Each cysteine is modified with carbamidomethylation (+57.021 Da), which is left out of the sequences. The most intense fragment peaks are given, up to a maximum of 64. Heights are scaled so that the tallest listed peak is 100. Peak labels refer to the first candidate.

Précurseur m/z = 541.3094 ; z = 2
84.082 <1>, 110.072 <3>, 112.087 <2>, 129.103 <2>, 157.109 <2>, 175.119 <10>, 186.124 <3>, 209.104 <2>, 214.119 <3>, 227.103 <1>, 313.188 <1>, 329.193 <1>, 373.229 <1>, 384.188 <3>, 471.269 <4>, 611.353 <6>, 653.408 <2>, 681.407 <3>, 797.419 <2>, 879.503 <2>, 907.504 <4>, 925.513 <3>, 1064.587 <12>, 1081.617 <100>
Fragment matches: y1 +R 175.12, y5 611.35, y7 +GE 797.42, y8 +K 925.51, b4 471.27, b6 +PL 681.41, b8 +PE 907.50, y1-18 157.11, y3-17 384.19, a6 653.41, a8 879.50, precursor 1081.62, Imm-K-17 84.08, Imm-R-17 112.09
Candidates, best first:
  RKGEPLPER (99%)
Mods: none; Chemical formula: C46H80N16O14; Share of listed intensity explained: 83%; Bonds covered: 5 of 8; From protein: DUF5129 domain-containing protein (SRIMR7_04930, A0ABY3YVE8); Residues: 308-316; Organism: Streptomyces rimosus; Residues the ladder does not order: G3-E4, P5-L6, P7-E8

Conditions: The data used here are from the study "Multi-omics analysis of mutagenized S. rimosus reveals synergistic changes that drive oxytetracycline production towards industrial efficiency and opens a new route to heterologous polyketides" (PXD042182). Biological source: Streptomyces rimosus subsp. rimosus. The sample: material: cells. Proteins were digested with trypsin. The instrument was Q Exactive HF. Where isotope peaks gave a fragment's charge, it was converted to its singly charged m/z.